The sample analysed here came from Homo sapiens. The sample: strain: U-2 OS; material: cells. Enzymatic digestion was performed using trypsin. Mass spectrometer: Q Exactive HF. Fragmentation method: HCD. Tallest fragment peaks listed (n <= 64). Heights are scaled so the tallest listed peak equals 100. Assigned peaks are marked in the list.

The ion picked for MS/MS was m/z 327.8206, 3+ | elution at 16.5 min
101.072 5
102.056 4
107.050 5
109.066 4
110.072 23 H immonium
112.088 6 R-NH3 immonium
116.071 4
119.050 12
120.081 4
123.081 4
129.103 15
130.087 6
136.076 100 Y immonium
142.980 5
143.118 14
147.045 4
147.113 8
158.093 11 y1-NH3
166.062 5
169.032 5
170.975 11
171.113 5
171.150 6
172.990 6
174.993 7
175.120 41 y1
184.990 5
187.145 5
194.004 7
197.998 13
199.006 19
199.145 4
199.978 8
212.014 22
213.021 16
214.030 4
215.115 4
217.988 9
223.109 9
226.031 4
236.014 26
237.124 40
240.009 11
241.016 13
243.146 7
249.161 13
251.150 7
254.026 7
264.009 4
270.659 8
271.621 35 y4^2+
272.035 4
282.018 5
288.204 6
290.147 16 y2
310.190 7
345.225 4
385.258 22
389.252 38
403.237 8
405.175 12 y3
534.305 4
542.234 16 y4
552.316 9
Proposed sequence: YYLHDDR
Probability: 99%
Other possibilities: none in contention
Molecular formula: C44H60N12O14
Error: +4.9 ppm
Intensity explained: 34%
Bond coverage: 4 of 6
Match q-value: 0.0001
Protein: Thyroid hormone receptor-associated protein 3 (THRAP3, Q9Y2W1)
Position in protein: 880-886